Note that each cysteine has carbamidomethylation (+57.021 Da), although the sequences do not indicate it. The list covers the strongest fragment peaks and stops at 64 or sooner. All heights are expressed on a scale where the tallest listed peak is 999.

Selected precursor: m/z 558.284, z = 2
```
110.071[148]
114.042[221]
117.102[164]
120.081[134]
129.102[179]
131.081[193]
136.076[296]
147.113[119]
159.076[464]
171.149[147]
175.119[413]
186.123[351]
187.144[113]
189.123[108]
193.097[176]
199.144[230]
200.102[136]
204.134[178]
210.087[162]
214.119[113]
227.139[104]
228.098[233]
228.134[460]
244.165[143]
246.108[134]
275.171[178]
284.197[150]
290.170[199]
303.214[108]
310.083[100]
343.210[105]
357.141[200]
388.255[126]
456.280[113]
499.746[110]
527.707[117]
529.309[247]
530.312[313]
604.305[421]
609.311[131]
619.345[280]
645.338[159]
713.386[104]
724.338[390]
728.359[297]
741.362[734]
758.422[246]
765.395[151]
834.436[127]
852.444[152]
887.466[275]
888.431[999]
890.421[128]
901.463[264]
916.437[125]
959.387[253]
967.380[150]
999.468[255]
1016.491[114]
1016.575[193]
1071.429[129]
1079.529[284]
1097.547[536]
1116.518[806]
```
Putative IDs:
1. VQFHSDQVR 99%
PTMs: none
Calculated mass: 1114.5520 Da
Share of listed intensity explained: 28%
Order taken from the database: S5-V8
Matched peaks:
* 110.071 = immonium H
* 120.081 = immonium F
* 175.119 = y1
* 228.134 = b2
* 499.746 = y8-H2O++
* 604.305 = y5
* 724.338 = y6-NH3
* 741.362 = y6
* 888.431 = y7
* 999.468 = y8-NH3
* 1016.491 = y8

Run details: Species sampled: Nicotiana benthamiana. Sample conditions: material: leaf nuclear fractions and isolated Cajal bodies; extract: fluorescence-activated sorted nuclei and particles, crosslink reversed; method: label-free, Orbitrap Exploris 480, top20 HCD; pooled peak list. Digestion was done with trypsin. Fragments with a clear isotope pattern were recalculated as singly charged ions.